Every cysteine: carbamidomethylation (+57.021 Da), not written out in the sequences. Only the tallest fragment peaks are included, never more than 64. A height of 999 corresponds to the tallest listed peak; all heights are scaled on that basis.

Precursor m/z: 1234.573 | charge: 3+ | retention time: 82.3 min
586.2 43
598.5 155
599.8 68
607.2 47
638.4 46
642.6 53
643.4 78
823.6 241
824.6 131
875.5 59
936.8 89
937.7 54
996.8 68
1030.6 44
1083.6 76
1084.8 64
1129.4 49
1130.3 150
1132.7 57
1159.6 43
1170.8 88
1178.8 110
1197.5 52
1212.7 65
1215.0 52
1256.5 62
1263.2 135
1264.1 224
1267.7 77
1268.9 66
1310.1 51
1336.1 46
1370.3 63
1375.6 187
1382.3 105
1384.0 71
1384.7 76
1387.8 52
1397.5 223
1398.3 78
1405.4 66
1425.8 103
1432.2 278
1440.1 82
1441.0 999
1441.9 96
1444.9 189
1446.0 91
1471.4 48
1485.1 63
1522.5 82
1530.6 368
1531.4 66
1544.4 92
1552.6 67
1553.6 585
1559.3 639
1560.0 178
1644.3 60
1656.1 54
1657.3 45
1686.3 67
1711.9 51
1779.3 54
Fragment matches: y5 = 598.5, y7 = 823.6, y8 = 936.8, y9 = 1083.6, y10 = 1170.8, y24 2+ = 1263.2, y30 2+ = 1530.6, b8 = 643.4, b16 = 1387.8, b17 = 1444.9, b20 = 1711.9, b31 2+ = 1440.1, b14-H2O = 1159.6, y7 13C = 824.6, y8 13C = 937.7, y9 13C = 1084.8, b17 13C = 1446.0
Match: TGDSGPAGPP[Oxidation]GP[Oxidation]PGPP[Oxidation]GP[Oxidation]PGPPSGGYDFSFLPQPPQEK
ID confidence: speculative
Alternatives: TGDSGPAGP[Oxidation]P[Oxidation]GPPGPP[Oxidation]GP[Oxidation]PGPPSGGYDFSFLPQPPQEK, speculative; TGDSGPAGP[Oxidation]PGPP[Oxidation]GPP[Oxidation]GP[Oxidation]PGPPSGGYDFSFLPQPPQEK, speculative; TGDSGPAGP[Oxidation]PGP[Oxidation]PGPP[Oxidation]GPP[Oxidation]GPPSGGYDFSFLPQPPQEK, speculative
These differ only in where the modification sits.
Measured neutral mass: 3700.697 Da

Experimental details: Sampled organism(s): Mus musculus. The sample: strain: C57BL/6J; material: soleus muscle; treatment: hypergravity. Cleaved with trypsin. MS used: LTQ Orbitrap Elite. Fragment m/z values are accurate only to about 0.5.